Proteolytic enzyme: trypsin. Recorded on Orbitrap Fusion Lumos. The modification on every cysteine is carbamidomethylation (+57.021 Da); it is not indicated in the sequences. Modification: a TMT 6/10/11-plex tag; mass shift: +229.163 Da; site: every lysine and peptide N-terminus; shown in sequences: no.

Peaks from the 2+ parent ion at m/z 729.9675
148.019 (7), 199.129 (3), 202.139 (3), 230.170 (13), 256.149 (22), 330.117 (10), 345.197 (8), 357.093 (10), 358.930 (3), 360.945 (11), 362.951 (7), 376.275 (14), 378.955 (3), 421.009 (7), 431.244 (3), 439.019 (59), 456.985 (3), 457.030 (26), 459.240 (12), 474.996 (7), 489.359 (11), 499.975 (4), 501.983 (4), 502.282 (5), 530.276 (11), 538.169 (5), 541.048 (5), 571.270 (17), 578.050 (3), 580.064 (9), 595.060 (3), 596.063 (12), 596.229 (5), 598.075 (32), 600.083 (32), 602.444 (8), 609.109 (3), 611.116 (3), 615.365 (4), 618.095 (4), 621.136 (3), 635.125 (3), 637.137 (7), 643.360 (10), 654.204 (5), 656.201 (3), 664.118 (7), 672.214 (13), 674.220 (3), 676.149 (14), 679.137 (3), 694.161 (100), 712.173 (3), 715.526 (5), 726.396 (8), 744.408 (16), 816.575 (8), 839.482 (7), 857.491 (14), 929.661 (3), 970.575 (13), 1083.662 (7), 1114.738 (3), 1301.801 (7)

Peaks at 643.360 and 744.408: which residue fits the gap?
Spacing 101.048 -> threonine (T), residue mass 101.048.

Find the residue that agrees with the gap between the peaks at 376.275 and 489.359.
The two peaks differ by 113.084; this matches leucine or isoleucine (L/I), residue mass 113.084.

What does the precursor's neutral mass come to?
1457.920 Da, which is the difference m/z − 1.00728 multiplied by 2.

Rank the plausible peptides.
1) DNALTLLIK, probability 99%

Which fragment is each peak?
cleaved tag	230.170
b1	345.197
y1	376.275
a2	431.244
b2	459.240
y2	489.359
a3	502.282
b3	530.276
y3	602.444
a4	615.365
b4	643.360
y4	715.526
b5-H2O	726.396
b5	744.408
y5	816.575
b6-H2O	839.482
b6	857.491
y6	929.661
b7	970.575
b8	1083.662
y8	1114.738

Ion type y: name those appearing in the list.
y1, y2, y3, y4, y5, y6 and y8.

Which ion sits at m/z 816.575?
The m/z 816.575 peak is y5, meaning the last 5 residues (TLLIK), charge 1+.

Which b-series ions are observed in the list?
b1, b2, b3, b4, b5, b6, b7 and b8.